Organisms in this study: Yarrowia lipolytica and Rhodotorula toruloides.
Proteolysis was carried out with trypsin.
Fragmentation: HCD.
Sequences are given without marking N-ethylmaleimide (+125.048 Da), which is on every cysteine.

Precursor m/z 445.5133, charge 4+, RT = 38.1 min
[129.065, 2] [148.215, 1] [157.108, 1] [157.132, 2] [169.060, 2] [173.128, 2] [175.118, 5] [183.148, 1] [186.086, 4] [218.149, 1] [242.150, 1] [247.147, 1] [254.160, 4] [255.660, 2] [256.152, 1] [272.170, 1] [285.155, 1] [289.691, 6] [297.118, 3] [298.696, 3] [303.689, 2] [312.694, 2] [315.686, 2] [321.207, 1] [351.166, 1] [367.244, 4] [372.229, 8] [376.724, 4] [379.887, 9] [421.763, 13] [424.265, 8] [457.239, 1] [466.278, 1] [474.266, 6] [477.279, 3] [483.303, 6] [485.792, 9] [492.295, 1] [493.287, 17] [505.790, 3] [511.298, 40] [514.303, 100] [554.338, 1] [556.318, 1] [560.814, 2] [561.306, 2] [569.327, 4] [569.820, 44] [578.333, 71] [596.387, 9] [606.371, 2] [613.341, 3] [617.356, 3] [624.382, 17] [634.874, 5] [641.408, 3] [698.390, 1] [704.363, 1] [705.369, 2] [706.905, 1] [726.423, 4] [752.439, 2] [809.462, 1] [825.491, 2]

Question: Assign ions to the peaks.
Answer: 175.118 = y1 +R, 474.266 = y4 +PTT, 315.686 = y5++ +R, 372.229 = y6++ +L, 421.763 = y7++ +V, 485.792 = y8++ +Q, 514.303 = y9++ +G, 578.333 = y10++ +Q, 634.874 = y11++ +L, 706.905 = y13++ +GS, 254.160 = b2 +RP, 367.244 = b3 +I, 424.265 = b4 +G, 511.298 = b5 +S, 256.152 = b5++, 624.382 = b6 +L, 312.694 = b6++, 752.439 = b7 +Q, 376.724 = b7++, 809.462 = b8 +G, 157.108 = y1-H2O, 457.239 = y4-NH3, 613.341 = y5-NH3, 726.423 = y6-NH3, 825.491 = y7-NH3, 477.279 = y8-NH3++, 505.790 = y9-NH3++, 569.327 = y10-H2O++, 569.820 = y10-NH3++, 698.390 = y13-NH3++, 493.287 = b5-H2O, 247.147 = b5-H2O++, 606.371 = b6-H2O, 303.689 = b6-H2O++, 483.303 = a5, 596.387 = a6, 186.086 = QG internal, 242.150 = LQ internal, 285.155 = GQV internal

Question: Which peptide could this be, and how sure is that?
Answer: RPIGSLQGQVLRPTTR (confidence 99%)

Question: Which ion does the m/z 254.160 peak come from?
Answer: At m/z 254.160: b2, corresponding to the first 2 residues (RP), charge 1+.

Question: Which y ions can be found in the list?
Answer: y1, y4, y5, y6, y7, y8, y9, y10, y11 and y13.

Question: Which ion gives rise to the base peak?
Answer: The identity of the m/z 514.303 peak is y9++: the last 9 residues (GQVLRPTTR), charge 2+.